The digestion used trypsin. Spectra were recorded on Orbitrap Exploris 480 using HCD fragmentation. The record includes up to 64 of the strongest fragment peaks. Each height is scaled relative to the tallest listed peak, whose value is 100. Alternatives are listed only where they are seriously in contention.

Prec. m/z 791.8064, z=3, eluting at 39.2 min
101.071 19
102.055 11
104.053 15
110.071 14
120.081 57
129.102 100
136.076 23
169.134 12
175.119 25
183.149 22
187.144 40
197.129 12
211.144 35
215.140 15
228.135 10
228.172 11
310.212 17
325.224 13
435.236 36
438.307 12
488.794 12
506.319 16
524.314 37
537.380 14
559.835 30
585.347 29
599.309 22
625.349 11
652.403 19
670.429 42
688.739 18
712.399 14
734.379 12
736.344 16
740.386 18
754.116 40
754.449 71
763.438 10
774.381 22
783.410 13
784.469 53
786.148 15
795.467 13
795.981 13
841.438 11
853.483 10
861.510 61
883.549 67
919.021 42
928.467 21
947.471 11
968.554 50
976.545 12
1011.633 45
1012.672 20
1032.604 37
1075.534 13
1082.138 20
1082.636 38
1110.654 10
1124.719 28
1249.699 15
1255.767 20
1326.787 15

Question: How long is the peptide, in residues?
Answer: Length: 22 residues.

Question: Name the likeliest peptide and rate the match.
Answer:
1. LPVKVDPVQAAMLKVNPLTALR - confident

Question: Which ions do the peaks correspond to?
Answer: 175.119: y1, 670.429: y6, 784.469: y7, 883.549: y8, 1011.633: y9, 506.319: y9++, 1124.719: y10, 1255.767: y11, 1326.787: y12, 763.438: y14++, 861.510: y16++, 919.021: y17++, 968.554: y18++, 1032.604: y19++, 688.739: y19+++, 1082.138: y20++, 754.116: y21+++, 211.144: b2, 310.212: b3, 438.307: b4, 537.380: b5, 652.403: b6, 488.794: b9++, 524.314: b10++, 559.835: b11++, 1249.699: b12, 625.349: b12++, 795.467: b15++, 754.449: y14-H2O++, 183.149: a2, 169.134: int(PV-CO), 187.144: int(LT-CO), 197.129: int(PV), 215.140: int(LT), 228.135: int(VQ), 228.172: int(VK), 325.224: int(PVK), 101.071: imm(Q), 104.053: imm(M), 1082.636: y20++ 13C